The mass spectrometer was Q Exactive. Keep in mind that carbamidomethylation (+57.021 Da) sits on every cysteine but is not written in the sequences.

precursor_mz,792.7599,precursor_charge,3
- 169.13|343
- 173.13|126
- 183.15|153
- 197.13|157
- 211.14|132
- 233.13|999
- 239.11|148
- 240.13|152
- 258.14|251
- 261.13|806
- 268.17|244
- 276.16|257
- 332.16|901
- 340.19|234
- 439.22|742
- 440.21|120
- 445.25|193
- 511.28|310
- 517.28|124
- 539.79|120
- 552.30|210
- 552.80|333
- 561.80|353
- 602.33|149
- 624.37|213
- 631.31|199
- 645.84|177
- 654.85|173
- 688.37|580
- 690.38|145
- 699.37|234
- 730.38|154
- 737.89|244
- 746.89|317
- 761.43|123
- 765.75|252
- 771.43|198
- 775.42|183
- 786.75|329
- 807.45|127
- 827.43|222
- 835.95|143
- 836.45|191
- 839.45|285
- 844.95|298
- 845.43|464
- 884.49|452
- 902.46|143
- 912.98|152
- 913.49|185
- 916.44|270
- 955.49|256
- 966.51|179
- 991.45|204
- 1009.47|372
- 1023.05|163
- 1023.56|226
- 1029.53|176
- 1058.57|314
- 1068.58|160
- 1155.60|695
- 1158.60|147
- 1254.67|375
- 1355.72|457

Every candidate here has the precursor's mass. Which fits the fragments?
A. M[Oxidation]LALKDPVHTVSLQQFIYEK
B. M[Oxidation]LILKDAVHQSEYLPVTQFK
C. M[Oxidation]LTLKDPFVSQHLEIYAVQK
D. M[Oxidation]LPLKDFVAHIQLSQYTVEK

Option A, M[Oxidation]LALKDPVHTVSLQQFIYEK. Match counts for b and y ions: 27 for A, 2 for B, 3 for C and 3 for D.

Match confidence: 99%
Peak assignments:
b2-CH4SO	197.13
a2	233.13
int. HT	239.11
y2-H2O	258.14
b2	261.13
b3-CH4SO	268.17
y2	276.16
b3	332.16
y3	439.22
y3 M+1	440.21
b4	445.25
b9++	511.28
int. LQQF	517.28
y4	552.30
b10-H2O++	552.80
b10++	561.80
b11-H2O++	602.33
b6-CH4SO	624.37
b12-H2O++	645.84
b12++	654.85
b6	688.37
y5	699.37
y12-H2O++	737.89
y12++	746.89
precursor-CH4SO+++	771.43
b14++	775.42
precursor-H2O+++	786.75
y6	827.43
y14-H2O++	835.95
y14-H2O++ M+1	836.45
b15++	839.45
y14++	844.95
b8	884.49
y15++	902.46
b16++	912.98
b16++ M+1	913.49
y7	955.49
y16++	966.51
y17++	1023.05
y17++ M+1	1023.56
y18++	1058.57
y8	1068.58
y9	1155.60
y10	1254.67
y11	1355.72